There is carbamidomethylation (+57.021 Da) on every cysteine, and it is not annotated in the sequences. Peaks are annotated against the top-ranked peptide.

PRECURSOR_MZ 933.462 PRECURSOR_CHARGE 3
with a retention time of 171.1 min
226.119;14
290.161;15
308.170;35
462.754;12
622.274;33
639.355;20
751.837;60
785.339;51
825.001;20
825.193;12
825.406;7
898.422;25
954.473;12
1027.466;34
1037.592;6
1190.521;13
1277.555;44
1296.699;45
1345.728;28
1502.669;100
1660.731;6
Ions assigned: internal-PQ at 226.119, b8++ at 462.754, y5+ at 622.274, b6+ at 639.355, y12++ at 751.837, y6+ at 785.339, y7+ at 898.422, y8+ at 1027.466, b9+ at 1037.592, y9+ at 1190.521, y10+ at 1277.555, b12+ at 1296.699, y12+ at 1502.669, y14+ at 1660.731
Assignment: ARKPADWVITGTPQSYEIYGCMVR (90%)
Formula: C124H192N34O36S2
Intensity explained: 78%
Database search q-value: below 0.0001
From protein: Glutamate / aspartate ABC transporter-periplasmic binding protein (gltI, Q88NY2)
Neutral mass: 2797.364 Da
Residues the ladder does not order: A1-D6, W7-V8, G11-T12, P13-Q14, G20-R24

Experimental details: The biological material was derived from Pseudomonas putida KT2440. Sample details: strain: PaW85 (KT2440 isogenic); material: whole cells; genotype: wild type; medium: M9 glucose + casamino acids; time: mid-log phase. Proteolysis was carried out with trypsin. Run on LTQ Orbitrap XL.